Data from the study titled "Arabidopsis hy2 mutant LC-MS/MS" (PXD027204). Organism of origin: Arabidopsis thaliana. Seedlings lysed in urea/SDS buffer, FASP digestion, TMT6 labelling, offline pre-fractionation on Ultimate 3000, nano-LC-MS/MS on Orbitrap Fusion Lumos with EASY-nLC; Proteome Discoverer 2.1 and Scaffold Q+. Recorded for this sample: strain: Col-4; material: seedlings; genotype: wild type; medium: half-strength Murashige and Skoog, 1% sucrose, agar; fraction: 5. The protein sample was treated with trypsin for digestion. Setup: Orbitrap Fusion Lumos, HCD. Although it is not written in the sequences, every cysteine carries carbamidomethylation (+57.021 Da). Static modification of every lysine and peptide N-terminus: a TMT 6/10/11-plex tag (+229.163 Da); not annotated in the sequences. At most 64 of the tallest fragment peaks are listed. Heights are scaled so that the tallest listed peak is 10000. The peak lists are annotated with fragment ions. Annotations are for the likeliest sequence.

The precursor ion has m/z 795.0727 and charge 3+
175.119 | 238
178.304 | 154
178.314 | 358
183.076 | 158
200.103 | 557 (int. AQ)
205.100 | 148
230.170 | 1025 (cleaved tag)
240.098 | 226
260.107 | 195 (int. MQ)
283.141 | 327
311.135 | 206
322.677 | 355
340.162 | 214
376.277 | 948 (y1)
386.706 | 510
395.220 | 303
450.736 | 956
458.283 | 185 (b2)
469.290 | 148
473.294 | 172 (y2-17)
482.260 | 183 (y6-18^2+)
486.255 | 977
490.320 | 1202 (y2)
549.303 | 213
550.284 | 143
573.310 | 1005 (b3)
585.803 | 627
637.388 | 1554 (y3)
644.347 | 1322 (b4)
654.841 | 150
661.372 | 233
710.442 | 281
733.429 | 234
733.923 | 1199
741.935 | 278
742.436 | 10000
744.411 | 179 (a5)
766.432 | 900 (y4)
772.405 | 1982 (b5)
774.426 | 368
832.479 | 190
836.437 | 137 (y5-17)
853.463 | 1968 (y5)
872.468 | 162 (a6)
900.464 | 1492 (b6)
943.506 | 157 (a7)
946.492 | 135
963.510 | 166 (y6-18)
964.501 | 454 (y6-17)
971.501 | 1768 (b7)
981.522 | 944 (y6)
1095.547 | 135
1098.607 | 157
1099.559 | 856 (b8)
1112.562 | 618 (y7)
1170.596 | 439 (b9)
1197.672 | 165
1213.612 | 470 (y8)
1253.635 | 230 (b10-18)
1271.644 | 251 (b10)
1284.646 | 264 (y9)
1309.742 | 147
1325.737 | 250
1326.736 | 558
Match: LDDAQQAQATMQSEFNK - 99%
Modified residues: only the fixed ones
Chemical formula: C95[13C]8H165N25[15N]2O35S
Error: +3.0 ppm
Matched intensity: 51%
Bond coverage: 15 of 16
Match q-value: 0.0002
Order taken from the database: L1-D2